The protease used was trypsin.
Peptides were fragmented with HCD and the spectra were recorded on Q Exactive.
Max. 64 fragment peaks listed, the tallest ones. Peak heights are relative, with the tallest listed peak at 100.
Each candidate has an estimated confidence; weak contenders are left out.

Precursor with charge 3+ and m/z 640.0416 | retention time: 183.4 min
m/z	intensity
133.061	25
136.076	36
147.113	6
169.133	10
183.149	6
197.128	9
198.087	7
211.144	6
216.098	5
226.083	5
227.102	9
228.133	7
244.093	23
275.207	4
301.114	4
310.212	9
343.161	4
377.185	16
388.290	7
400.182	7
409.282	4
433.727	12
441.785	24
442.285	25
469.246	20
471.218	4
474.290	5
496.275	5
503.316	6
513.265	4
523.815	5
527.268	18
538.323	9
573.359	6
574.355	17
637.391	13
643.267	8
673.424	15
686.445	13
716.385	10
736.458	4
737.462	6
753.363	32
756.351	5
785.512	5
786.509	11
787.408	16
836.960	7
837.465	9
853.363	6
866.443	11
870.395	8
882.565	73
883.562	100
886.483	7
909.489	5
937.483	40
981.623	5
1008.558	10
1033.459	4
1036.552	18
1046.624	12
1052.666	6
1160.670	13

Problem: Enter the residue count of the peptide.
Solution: It has 17 residues.

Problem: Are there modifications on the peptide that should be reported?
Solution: No reportable modification.

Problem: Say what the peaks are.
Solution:
147.113,y1+ +K
474.290,y4+ +EVV
573.359,y5+ +V
686.445,y6+ +L
785.512,y7+ +V
882.565,y8+ +P
441.785,y8++
981.623,y9+ +V
1052.666,y10+ +A
527.268,b4+
753.363,b6+ +PE
377.185,b6++
866.443,b7+ +I
433.727,b7++
937.483,b8+ +A
469.246,b8++
1036.552,b9+ +V
909.489,a8+
1008.558,a9+
310.212,int PVL
409.282,int VPVL
538.323,int PVLVE
637.391,int PVLVEV
442.285,y8++ M+1

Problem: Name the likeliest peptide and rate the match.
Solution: RQNQPEIAVPVLVEVVK 0.99

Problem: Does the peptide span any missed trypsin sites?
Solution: The missed-cleavage count is 1, with no cut after R1.